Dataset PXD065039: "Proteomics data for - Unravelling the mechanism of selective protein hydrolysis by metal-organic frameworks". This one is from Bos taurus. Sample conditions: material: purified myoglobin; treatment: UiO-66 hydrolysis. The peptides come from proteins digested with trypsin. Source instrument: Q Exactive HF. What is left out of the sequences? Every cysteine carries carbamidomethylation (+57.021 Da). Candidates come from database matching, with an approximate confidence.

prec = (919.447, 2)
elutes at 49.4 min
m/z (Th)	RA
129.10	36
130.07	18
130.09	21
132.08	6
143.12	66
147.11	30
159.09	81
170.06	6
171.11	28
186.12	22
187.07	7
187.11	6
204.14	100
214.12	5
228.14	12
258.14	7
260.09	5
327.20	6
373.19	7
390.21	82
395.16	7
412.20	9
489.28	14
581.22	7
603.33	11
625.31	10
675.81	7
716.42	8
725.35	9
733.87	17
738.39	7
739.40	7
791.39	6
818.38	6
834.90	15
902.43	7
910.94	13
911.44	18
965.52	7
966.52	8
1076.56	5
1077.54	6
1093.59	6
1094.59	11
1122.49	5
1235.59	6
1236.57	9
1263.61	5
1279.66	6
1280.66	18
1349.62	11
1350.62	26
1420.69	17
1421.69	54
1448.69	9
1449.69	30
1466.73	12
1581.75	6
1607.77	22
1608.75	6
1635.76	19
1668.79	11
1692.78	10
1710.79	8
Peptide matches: unidentified